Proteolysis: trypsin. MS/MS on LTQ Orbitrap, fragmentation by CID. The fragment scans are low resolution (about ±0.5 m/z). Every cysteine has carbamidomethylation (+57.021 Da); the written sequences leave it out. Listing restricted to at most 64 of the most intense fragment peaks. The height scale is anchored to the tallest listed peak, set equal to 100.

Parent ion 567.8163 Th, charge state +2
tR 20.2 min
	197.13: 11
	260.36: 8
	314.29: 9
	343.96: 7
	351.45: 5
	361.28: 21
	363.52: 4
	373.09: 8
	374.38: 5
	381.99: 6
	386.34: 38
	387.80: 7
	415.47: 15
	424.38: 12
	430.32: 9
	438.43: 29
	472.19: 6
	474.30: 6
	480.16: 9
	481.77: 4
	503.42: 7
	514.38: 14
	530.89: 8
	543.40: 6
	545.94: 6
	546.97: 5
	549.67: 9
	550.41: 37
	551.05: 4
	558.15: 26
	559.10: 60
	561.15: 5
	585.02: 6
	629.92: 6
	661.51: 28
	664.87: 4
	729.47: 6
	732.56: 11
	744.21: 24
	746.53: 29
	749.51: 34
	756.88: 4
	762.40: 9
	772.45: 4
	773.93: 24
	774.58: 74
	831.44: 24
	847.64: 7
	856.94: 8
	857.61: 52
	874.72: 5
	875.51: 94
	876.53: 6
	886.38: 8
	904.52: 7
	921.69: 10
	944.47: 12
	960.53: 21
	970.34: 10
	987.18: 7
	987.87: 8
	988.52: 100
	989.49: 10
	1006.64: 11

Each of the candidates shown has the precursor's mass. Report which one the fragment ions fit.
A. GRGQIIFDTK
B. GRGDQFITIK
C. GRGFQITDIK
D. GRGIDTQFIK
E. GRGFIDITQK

B

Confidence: very high
Explained peaks:
- b2-NH3, 197.13
- y2, 260.36
- y3, 361.28
- b4, 386.34
- b8 2+, 438.43
- y4, 474.30
- b5, 514.38
- prec-H2O 2+, 559.10
- b6, 661.51
- y6-NH3, 732.56
- y6, 749.51
- b7, 774.58
- b8-H2O, 857.61
- b8, 875.51
- b8 M+1, 876.53
- y8-NH3, 904.52
- y8, 921.69
- b9, 988.52
- b9 M+1, 989.49